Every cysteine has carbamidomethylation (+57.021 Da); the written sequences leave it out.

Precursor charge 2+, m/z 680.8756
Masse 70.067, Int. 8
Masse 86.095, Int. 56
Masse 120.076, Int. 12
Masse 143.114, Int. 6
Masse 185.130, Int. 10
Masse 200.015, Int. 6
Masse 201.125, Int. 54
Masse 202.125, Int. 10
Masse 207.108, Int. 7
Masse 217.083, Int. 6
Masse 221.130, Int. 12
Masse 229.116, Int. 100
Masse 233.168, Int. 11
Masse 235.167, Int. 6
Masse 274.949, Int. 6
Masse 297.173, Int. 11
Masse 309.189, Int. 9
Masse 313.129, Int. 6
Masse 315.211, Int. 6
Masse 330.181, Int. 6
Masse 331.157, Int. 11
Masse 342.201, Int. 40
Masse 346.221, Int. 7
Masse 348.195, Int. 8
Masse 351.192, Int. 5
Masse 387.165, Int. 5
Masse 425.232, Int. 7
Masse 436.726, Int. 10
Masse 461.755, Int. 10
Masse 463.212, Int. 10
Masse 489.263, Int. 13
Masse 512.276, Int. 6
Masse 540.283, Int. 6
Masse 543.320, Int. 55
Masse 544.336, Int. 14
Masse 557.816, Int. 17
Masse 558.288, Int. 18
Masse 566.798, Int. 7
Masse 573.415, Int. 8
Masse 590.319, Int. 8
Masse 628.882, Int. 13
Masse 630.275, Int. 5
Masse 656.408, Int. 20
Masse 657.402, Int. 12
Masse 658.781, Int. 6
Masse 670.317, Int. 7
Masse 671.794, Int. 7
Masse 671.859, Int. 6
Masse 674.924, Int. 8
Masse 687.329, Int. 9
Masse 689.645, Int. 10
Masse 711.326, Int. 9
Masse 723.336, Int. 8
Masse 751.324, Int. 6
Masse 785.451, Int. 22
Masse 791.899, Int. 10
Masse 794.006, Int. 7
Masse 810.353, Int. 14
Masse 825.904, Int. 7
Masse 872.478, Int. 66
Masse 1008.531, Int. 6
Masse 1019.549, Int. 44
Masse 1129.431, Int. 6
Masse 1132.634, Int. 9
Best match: DILFSELPASIR (firm)
PTMs: none
Elemental formula: C62H101N15O19
Error: -2.3 ppm
Explained intensity: 58%
Bonds covered: 6 of 11
Peak identities:
- 70.067: immonium P
- 86.095: immonium L/I
- 201.125: a2+
- 229.116: b2+
- 342.201: b3+
- 489.263: b4+
- 543.320: y5+
- 557.816: y10-H2O++
- 558.288: b5-H2O+
- 656.408: y6+
- 671.859: parent-H2O++
- 687.329: b6-H2O+
- 785.451: y7+
- 872.478: y8+
- 1019.549: y9+
- 1132.634: y10+

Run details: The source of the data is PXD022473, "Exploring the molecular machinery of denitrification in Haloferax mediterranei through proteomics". The sample was prepared from Haloferax mediterranei ATCC 33500. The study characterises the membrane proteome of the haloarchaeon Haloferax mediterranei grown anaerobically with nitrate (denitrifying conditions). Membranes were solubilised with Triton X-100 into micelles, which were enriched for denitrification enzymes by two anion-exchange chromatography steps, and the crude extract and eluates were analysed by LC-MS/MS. The sample: strain: R-4 (ATCC 33500); material: membrane fraction (detergent micelles); genotype: wild type; treatment: anaerobic with 50 mM nitrate (denitrifying); time: 6 days anaerobic incubation; medium: 20% salt water with 0.5% yeast extract; extract: Triton X-100 solubilised membrane proteins; method: reversed-phase peptide LC, positive ESI QTOF, Auto MS/MS. The peptides result from digestion with trypsin. The fragments were produced by CID.